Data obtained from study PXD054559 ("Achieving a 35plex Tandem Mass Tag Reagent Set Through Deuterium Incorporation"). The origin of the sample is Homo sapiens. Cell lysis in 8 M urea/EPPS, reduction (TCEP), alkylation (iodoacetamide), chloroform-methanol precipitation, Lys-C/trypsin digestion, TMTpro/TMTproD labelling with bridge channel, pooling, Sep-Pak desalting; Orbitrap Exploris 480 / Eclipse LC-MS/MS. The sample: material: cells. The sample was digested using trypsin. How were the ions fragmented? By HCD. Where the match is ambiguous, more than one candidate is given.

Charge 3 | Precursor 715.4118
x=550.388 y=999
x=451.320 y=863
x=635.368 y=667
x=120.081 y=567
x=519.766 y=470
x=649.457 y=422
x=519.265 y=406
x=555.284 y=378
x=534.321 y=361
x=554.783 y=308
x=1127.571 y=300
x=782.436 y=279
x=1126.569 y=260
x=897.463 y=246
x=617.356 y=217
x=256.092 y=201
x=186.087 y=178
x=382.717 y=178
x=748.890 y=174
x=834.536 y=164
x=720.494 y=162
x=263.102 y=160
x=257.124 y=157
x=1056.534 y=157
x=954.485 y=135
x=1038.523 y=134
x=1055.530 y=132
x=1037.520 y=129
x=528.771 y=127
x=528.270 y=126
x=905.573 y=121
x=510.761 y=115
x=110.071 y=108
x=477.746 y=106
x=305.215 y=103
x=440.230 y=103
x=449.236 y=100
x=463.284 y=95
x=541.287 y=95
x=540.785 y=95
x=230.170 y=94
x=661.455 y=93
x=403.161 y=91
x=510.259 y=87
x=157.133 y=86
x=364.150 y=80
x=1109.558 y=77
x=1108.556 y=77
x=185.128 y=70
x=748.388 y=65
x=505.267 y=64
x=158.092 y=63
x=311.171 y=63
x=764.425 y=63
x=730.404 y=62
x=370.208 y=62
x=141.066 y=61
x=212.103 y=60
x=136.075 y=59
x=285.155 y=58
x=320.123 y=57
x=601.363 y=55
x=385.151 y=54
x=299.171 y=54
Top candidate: [+304.2071]-GTATFDGTAIANAVVK[+304.2071]
ID confidence: 0.99
Elemental formula: C83[13C]14H160N20[15N]4O29
Calculated mass: 2143.2134 Da
From protein: DNA mismatch repair protein Msh6 (MSH6, P52701)
Residues: 1218-1233
Protein's organism: Homo sapiens
Observed mass: 2143.214 Da
Stretches of unproven order: G1-T2
Matched peaks: 120.08 [immonium F], 157.13 [internal AI-CO], 158.09 [internal AN-CO], 185.13 [internal AI], 186.09 [internal AN], 257.12 [internal ANA], 263.10 [internal FD], 285.16 [internal NAV], 299.17 [internal IAN], 305.22 [whole tag], 320.12 [internal FDG], 364.15 [internal TFD], 370.21 [internal AIAN], 451.32 [y1], 463.28 [b2], 534.32 [b3], 550.39 [y2], 617.36 [b4-H2O], 635.37 [b4], 649.46 [y3], 720.49 [y4], 764.43 [b5-H2O], 782.44 [b5], 834.54 [y5], 897.46 [b6], 905.57 [y6], 954.49 [b7], 1037.52 [b8-H2O], 1038.52 [b8-H2O M+1], 1055.53 [b8], 1056.53 [b8 M+1], 1108.56 [b9-H2O], 1109.56 [b9-H2O M+1], 1126.57 [b9], 1127.57 [b9 M+1]